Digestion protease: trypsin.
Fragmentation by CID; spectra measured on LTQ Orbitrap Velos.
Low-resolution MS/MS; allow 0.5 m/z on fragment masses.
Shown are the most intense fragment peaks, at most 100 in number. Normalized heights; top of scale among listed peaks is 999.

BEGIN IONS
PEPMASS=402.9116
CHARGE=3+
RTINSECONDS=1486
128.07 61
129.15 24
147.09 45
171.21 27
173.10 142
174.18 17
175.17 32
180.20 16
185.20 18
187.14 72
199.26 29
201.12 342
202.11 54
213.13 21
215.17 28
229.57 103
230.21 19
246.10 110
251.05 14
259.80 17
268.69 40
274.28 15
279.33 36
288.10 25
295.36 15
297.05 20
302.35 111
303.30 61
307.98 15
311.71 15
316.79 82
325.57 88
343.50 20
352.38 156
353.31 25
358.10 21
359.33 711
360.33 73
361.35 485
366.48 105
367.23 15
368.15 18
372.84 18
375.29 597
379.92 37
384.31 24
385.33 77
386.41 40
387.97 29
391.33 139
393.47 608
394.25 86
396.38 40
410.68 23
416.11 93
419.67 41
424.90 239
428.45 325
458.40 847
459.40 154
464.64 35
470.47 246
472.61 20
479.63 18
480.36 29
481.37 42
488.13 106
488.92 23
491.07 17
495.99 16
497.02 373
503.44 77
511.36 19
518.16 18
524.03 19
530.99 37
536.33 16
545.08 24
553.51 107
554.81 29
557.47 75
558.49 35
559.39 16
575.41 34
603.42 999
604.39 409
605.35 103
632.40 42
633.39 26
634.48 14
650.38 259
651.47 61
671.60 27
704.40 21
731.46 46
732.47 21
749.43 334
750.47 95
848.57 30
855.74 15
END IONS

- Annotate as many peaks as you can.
  458.40 -> y4 | 359.33 -> y3 | 375.29 -> b7^2 | 497.02 -> y9^2 | 749.43 -> b7 | 428.45 -> y8^2 | 650.38 -> b6 | 424.90 -> b8^2 | 352.38 -> b3 | 459.40 -> y4 isotope | 246.10 -> y2 | 553.51 -> y10^2 | 366.48 -> b7-H2O^2 | 750.47 -> b7 isotope | 325.57 -> b6^2 or y9-H2O^3 | 316.79 -> b6-H2O^2 | 557.47 -> y5 | 360.33 -> y3 isotope | 651.47 -> b6 isotope | 731.46 -> b7-H2O | 147.09 -> y1 | 481.37 -> b9^2 | 632.40 -> b6-H2O | 268.69 -> b5^2 | 379.92 -> y7^2 | 530.99 -> b10^2 | 279.33 -> y5^2 | 558.49 -> y5 isotope | 848.57 -> b8 | 215.17 -> b2 | 671.60 -> y6 | 353.31 -> b3 isotope | 732.47 -> b7-H2O isotope | 536.33 -> b5

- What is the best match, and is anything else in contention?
  1. TIHPSNVVIVK | 99%

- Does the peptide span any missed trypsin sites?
  No site was missed.